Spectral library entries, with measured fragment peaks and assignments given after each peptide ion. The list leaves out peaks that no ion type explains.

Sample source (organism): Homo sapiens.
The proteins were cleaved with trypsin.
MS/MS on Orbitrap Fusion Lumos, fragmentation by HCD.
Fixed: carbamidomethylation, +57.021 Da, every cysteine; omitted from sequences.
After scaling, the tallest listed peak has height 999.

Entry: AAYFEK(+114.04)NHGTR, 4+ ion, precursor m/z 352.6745
136.075 999 imm. Y
143.081 70 b(2)
175.118 86 y(1)
235.626 44 y(4)++
276.166 59 y(2)
292.650 29 y(5)++
333.188 225 y(3)
413.718 49 y(6)++
469.235 63 y(7)-H2O++
470.248 217 y(4)
478.236 27 y(7)++
551.774 63 y(8)++
567.264 53 y(5)-NH3
584.291 221 y(5)
826.430 76 y(6)
955.473 41 y(7)
Posterior probability: 99%

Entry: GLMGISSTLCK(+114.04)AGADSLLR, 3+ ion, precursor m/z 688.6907
171.112 246 b(2)
175.119 240 y(1)
215.141 271 int. TL
674.376 524 y(6)
731.405 999 y(7)
753.394 494 y(13)++
796.910 429 y(14)++
802.445 596 y(8)
881.956 386 y(16)++
1044.595 409 y(9)
1204.611 749 y(10)
1317.681 505 y(11)
Posterior probability: 99%